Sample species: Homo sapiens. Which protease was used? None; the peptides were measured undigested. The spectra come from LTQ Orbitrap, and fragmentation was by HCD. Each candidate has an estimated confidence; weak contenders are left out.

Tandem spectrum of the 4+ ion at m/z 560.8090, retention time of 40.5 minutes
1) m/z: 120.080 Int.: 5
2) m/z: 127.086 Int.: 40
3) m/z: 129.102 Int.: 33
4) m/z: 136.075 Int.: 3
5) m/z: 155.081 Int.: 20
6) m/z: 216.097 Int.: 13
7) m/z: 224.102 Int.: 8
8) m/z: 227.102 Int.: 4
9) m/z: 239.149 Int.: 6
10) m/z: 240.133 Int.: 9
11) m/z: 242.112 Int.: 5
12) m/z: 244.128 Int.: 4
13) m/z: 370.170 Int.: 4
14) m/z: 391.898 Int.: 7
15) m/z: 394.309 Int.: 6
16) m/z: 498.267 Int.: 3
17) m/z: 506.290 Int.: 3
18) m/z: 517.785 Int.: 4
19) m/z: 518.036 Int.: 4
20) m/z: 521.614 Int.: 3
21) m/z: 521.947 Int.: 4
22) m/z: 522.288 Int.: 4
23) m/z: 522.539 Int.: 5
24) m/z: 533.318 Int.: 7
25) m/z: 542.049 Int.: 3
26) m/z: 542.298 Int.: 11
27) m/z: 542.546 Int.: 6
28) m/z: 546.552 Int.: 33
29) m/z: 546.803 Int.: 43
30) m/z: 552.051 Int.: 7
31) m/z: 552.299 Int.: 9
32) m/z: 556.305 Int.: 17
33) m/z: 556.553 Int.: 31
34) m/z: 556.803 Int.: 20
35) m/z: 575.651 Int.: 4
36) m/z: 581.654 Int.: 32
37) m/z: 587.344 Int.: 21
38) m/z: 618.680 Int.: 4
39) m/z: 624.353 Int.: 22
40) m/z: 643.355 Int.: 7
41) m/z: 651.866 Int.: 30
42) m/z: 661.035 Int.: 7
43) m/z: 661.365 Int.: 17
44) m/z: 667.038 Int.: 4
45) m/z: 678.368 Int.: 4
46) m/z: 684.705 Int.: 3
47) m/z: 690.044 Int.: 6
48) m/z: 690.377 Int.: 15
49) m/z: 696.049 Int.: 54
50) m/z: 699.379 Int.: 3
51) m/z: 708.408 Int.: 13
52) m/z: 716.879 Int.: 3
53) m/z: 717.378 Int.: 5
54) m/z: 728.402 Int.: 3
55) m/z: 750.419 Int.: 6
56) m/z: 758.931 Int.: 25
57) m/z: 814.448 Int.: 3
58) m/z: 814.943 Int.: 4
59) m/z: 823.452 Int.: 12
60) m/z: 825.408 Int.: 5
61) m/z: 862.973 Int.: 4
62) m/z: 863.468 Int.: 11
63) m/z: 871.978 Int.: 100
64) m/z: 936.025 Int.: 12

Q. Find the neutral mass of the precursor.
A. From (m/z − 1.00728) × 4 we get 2239.207 Da.

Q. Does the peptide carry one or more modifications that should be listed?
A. No modification to report.

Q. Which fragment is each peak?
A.
ion	m/z
F immonium	120.080
a2	127.086
b2	155.081
int SQ	216.097
b3-H2O	224.102
y2-NH3	227.102
b3	242.112
y2	244.128
b4	370.170
y9+++	391.898
b5	498.267
y12+++	506.290
y8-NH3++	522.288
y18++++	546.552
y18++++ 13C	546.803
precursor-H2O++++	556.305
precursor-NH3++++	556.553
precursor-NH3++++ 13C	556.803
y14+++	581.654
y9++	587.344
y15+++	624.353
y10-NH3++	643.355
y10++	651.866
y16+++	667.038
y17+++	696.049
y11++	708.408
y18+++	728.402
y12-NH3++	750.419
y12++	758.931
y13-H2O++	814.448
y13-NH3++	814.943
y13++	823.452
b8	825.408
y14-H2O++	862.973
y14-NH3++	863.468
y14++	871.978
y15++	936.025

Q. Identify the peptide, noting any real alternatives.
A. GPSQKPETIELRTFQRKPQ
P(correct): 99%